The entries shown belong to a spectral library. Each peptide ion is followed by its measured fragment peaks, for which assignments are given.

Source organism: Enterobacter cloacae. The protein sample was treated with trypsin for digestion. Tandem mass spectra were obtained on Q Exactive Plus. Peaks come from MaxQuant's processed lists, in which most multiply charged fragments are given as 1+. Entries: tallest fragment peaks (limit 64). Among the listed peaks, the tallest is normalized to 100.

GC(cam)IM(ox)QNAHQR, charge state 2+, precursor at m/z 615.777
86.097 11 imm L/I
97.680 7
110.072 30 imm H
118.895 10
128.439 10
133.273 10
134.487 9
147.113 26
175.030 14
175.120 34 y1
218.061 72 b2
257.140 23
285.134 80
287.204 10
301.131 22
303.177 18 y2
313.191 11
322.176 17
331.199 100
381.388 11
416.217 11
420.701 11
440.240 19 y3
475.254 11
503.226 13
543.286 12
551.289 11
583.773 14
599.322 66
626.488 12
753.379 30 y6
836.406 25
867.350 13
900.408 13 y7
949.498 11 y8-CH4SO
Reliability: 99%

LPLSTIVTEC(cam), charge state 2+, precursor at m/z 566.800
84.045 8 imm E-H2O
84.082 3
86.097 33 imm L/I
102.056 13 imm E
104.054 5
110.072 2
120.081 5
129.066 4
129.102 4
133.043 19 imm C(cam)
136.076 3
147.113 3
162.022 17
175.119 11
179.049 100 y1
181.061 4
183.113 3 int LS-H2O
183.150 5 a2
199.108 3
201.123 3 int LS
203.103 4 int TE-CO
207.113 3
211.145 8 b2
215.139 3 int TI
217.137 7
227.103 3
231.098 7 int TE
244.075 2
271.177 4
279.098 3
280.165 4 int PLS-H2O
284.162 3
290.081 32 y2-H2O
298.177 7 int PLS
308.092 6 y2
324.229 3 b3
363.203 4
381.214 10
390.209 3
391.128 2 y3-H2O
399.226 7 int PLST
409.140 5 y3
411.261 3 b4
451.268 14
476.288 4
484.317 4 a5
494.299 14 b5-H2O
503.294 3
512.309 12 b5
549.268 3
593.367 4
597.401 6 a6
604.341 4
607.381 8 b6-H2O
611.379 6 int PLSTIV
625.394 10 b6
691.377 3
694.415 3
724.466 3 b7
807.494 6 b8-H2O
831.434 5
849.444 4
906.526 3
1035.571 3
Reliability: 99%